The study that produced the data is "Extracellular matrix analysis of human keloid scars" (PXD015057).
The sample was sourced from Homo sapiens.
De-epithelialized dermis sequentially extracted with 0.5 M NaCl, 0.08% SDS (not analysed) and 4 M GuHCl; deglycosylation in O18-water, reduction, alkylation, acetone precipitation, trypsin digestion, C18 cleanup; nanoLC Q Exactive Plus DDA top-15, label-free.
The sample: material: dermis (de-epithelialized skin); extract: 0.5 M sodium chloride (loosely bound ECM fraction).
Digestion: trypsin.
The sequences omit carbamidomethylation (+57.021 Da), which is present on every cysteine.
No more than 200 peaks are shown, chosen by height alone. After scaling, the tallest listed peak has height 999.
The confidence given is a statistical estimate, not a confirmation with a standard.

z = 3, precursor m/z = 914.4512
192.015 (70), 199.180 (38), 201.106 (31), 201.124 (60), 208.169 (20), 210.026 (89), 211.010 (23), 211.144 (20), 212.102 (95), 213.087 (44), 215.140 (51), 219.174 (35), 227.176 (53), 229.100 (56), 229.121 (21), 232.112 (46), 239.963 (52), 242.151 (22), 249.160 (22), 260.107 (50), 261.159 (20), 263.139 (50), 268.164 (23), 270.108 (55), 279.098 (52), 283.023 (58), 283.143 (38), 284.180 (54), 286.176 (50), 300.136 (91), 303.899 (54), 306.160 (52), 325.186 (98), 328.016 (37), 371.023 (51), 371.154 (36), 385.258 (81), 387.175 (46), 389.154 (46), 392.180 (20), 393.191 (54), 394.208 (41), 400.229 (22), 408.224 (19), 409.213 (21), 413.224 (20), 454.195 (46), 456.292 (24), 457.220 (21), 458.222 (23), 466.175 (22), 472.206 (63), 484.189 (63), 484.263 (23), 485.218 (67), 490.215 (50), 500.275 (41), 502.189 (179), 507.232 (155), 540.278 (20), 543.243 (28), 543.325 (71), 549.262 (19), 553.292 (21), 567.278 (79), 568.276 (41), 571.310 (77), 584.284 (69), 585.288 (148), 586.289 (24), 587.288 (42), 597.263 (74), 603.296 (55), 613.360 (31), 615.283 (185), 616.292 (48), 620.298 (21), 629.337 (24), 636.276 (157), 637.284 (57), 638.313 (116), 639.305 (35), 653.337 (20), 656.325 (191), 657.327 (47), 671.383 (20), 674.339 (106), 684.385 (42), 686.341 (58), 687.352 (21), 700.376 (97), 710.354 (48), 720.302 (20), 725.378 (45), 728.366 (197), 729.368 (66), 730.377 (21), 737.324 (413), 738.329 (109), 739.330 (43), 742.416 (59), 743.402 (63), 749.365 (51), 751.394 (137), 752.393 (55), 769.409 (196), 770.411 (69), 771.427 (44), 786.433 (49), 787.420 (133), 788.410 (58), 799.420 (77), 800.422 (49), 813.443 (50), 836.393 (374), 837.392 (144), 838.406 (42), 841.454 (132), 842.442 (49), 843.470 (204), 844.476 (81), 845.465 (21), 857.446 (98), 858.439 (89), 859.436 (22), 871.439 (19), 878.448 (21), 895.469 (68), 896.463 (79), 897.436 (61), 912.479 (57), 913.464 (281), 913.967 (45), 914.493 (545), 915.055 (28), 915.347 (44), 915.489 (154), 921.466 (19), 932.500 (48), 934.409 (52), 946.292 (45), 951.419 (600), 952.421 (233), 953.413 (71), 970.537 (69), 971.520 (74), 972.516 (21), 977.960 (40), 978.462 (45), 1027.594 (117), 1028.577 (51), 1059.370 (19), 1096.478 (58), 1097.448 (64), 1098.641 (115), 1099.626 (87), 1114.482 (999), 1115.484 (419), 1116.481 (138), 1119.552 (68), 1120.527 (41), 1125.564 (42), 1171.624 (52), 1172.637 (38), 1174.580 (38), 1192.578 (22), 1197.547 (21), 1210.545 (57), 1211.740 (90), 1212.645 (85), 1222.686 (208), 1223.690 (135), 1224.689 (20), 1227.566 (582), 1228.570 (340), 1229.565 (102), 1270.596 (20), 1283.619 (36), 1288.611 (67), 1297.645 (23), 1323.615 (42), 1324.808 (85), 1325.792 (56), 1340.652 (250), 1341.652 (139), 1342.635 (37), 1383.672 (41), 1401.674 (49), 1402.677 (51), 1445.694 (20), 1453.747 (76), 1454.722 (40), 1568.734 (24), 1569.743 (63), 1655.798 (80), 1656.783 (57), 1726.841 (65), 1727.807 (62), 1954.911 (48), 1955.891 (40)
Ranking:
  GTETTLALPMASDLLLYDVTENSMR, 99%
Modified residues: none | Theoretical neutral mass: 2740.3299 Da | Mass error: +0.7 ppm | Intensity explained: 49% | Cleavages seen: 17 of 24 | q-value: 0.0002 | Source protein: Collagen alpha-1(XIV) chain (COL14A1, Q05707) | Taxon: Homo sapiens
Assigned peaks: 1114.48 = y9, 951.42 = y8, 1227.57 = y10, 1115.48 = y9 iso1, 737.32 = y6, 836.39 = y7, 1228.57 = y10 iso1, 1340.65 = y11, 952.42 = y8 iso1, 769.41 = b8-H2O, 656.33 = b7-H2O, 615.28 = int(PMASDL), 636.28 = y5, 507.23 = y4, 585.29 = b6-H2O, 837.39 = y7 iso1, 1341.65 = y11 iso1, 1116.48 = y9 iso2, 787.42 = b8, 738.33 = y6 iso1, 674.34 = b7, 1229.57 = y10 iso2, 300.14 = int(PMA), 1655.80 = y14, 1453.75 = y12, 770.41 = b8-H2O iso1, 1288.61 = b13, 1726.84 = y15, 1097.45 = y9-NH3, 472.21 = b5-H2O, 201.12 = int(VT), 1096.48 = y9-H2O, 637.28 = y5 iso1, 1210.55 = y10-NH3, 229.10 = int(PM), 270.11 = b3-H2O, 603.30 = b6, 393.19 = y3, 227.18 = int(LL), 279.10 = int(YD), 306.16 = y2, 215.14 = int(TL), 286.18 = int(TLA), 490.22 = b5, 1954.91 = y17, 657.33 = b7-H2O iso1, 978.46 = y17²⁺ iso1, 739.33 = y6 iso2, 1323.62 = y11-NH3, 1383.67 = b14-H2O, 977.96 = y17²⁺, 199.18 = int(LL-CO), 371.15 = b4-H2O, 1283.62 = y23-NH3²⁺, 201.11 = int(PM-CO), 586.29 = b6-H2O iso1, 268.16 = int(TLA-H2O), 1270.60 = b13-H2O, 392.18 = int(LYD), 413.22 = int(ALPM), 211.14 = int(LP), 720.30 = y6-NH3